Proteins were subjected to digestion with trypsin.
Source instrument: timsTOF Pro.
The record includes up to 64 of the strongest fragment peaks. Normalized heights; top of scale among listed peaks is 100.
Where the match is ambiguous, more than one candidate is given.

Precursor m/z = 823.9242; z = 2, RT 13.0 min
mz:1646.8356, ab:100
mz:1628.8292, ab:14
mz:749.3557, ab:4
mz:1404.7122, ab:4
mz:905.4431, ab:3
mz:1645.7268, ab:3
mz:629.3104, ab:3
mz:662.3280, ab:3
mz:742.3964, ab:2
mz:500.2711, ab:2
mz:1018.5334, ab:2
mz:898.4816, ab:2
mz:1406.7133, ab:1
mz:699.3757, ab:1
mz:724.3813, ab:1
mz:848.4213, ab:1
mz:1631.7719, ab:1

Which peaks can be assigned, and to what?
y6 at 662.3280, y7 at 749.3557, y8 at 848.4213, y9 at 905.4431, y10 at 1018.5334, y13 at 1404.7122, b4 at 500.2711, b5 at 629.3104, b6 at 742.3964, b8 at 898.4816, b6-H2O at 724.3813, precursor at 1646.8356

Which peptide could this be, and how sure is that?
ELKEELGVSGC(+57.02)GLQK
ID confidence: almost certain, 99%